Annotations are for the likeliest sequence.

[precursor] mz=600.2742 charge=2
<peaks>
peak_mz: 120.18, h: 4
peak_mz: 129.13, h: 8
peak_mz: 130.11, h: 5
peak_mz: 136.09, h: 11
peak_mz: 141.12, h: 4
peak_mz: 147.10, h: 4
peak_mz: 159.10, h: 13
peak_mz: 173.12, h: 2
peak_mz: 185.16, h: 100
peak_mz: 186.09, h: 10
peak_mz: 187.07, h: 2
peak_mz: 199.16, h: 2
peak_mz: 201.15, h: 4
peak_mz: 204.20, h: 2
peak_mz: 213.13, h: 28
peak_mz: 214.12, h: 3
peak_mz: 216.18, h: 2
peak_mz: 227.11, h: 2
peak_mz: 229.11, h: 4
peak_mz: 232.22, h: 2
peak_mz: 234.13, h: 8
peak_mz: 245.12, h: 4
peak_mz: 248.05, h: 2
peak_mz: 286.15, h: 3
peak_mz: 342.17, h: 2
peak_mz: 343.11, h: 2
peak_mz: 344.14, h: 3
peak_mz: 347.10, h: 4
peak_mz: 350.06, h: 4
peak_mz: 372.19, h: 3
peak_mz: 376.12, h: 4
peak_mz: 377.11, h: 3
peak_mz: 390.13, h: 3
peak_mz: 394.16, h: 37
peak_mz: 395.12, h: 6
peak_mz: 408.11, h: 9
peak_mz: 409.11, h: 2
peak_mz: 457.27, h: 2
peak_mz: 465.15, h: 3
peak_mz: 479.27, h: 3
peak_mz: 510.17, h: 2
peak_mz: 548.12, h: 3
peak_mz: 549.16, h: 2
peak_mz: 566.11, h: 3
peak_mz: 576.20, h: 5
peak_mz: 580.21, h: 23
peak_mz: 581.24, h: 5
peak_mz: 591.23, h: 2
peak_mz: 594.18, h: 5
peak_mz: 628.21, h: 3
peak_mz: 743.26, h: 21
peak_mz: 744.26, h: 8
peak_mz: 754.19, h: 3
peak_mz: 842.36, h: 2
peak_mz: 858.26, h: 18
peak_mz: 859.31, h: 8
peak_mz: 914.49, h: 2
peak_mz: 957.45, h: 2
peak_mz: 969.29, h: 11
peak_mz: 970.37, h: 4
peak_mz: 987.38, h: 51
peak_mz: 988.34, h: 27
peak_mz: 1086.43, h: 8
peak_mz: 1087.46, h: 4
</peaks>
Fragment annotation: 129.13 = y1-H2O; 136.09 = imm Y; 147.10 = y1; 159.10 = imm W; 185.16 = a2; 213.13 = b2; 216.18 = y2-H2O; 234.13 = y2; 342.17 = b3; 372.19 = y5(2+); 376.12 = y3-H2O; 394.16 = y3; 395.12 = y3 isotope; 457.27 = b4; 580.21 = y4; 581.24 = y4 isotope; 743.26 = y5; 744.26 = y5 isotope; 858.26 = y6; 859.31 = y6 isotope; 969.29 = y7-H2O; 987.38 = y7; 988.34 = y7 isotope; 1086.43 = y8; 1087.46 = y8 isotope
ID: LVEDYWC(cam)SK, near certain
Mods: carbamidomethylation on C7 | Molecular formula: C54H78N12O17S | Share of listed intensity explained: 76% | Backbone bonds with an ion: 8 of 8

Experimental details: organism=Plasmodium berghei anka. The sample: strain: ANKA. Fragment tolerance: 0.5 m/z.